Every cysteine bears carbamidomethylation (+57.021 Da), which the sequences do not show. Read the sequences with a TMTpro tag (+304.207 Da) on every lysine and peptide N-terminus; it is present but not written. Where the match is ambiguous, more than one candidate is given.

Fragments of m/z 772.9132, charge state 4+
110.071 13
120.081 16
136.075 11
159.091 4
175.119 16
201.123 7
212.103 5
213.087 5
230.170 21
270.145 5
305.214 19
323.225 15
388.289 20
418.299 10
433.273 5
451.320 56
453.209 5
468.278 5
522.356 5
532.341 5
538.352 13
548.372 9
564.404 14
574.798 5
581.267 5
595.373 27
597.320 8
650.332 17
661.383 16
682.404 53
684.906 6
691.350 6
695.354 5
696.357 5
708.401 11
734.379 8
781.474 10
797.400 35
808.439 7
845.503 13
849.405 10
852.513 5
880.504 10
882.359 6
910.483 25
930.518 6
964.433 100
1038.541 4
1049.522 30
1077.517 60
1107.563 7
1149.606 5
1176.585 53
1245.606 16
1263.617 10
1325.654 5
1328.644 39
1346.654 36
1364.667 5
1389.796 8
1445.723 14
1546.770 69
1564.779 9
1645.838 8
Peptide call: YEHDDIVSTVTVLSSGTQAVSGSK - 99%
Modified residues: only the fixed ones
Molecular formula: C121[13C]14H220N30[15N]4O47
Calculated monoisotopic mass: 3087.6221 Da
Error: +0.5 ppm
From protein: Methylosome protein WDR77 (Wdr77, Q99J09)
Species: Mus musculus
Residues whose order the peaks leave open: V10-T11, V12-Q18
Ion assignments: b5 = 964.43; b11-H2O = 1546.77; b6 = 1077.52; y1 = 451.32; b7 = 1176.59; y4 = 682.40; b9-H2O = 1346.65; a6 = 1049.52; y3 = 595.37; whole tag = 305.21; b8-H2O = 1245.61; b10-H2O = 1445.72; y2 = 538.35; imm H = 110.07; imm Y = 136.08; b4 = 849.41; b8 = 1263.62; y5 = 781.47; b11 = 1564.78; b2 = 597.32; b3 = 734.38; b12-H2O = 1645.84; TV internal = 201.12; b9 = 1364.67; y6 = 852.51; b1 = 468.28

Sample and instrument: The sample comes from Mus musculus. Cell lysis in SDS/TEAB, S-trap trypsin digestion, TMTpro labelling, basic pH fractionation into 12 concatenated fractions; part analysed as total proteome, rest Fe-NTA phosphopeptide enriched; nanoLC C18 120 min gradient, Orbitrap Eclipse DDA. Conditions of this sample: material: chondrocytes; extract: total protein (unenriched); fraction: 07. Proteins were digested with trypsin.